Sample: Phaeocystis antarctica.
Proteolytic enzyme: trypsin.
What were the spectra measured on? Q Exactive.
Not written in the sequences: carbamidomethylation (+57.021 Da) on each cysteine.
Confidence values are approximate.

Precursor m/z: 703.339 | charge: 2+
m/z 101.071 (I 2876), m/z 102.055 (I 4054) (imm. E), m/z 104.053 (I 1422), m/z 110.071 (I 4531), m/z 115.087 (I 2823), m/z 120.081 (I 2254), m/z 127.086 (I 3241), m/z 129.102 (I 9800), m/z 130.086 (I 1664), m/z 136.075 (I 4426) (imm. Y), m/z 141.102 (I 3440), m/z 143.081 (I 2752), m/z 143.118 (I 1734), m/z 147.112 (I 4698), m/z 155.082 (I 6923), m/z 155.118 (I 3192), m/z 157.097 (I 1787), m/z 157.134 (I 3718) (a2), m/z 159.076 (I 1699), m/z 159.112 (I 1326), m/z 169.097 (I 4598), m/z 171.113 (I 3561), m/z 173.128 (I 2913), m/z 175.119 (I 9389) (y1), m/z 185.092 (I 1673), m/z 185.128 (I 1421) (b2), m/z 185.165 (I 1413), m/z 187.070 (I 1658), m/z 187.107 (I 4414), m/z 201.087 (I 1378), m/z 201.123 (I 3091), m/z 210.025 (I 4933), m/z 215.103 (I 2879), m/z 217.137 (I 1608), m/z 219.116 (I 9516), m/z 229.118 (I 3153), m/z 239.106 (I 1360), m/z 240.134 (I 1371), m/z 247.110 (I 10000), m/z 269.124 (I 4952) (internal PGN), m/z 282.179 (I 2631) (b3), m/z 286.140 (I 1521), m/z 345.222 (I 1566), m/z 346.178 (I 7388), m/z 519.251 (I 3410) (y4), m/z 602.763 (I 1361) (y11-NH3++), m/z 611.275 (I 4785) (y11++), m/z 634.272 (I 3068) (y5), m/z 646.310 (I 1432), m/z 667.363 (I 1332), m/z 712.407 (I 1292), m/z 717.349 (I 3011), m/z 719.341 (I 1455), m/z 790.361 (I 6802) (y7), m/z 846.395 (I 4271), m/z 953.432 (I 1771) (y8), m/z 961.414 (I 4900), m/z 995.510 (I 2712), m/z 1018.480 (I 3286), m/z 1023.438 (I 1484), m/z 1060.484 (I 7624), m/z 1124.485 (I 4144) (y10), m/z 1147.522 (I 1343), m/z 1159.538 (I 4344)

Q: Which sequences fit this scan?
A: {"ALPGNYGVDETNR": "very strong, 99%"}

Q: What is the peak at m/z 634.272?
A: Ion: y5. m/z: 634.272. Corresponds to the last 5 residues (DETNR), charge 1+.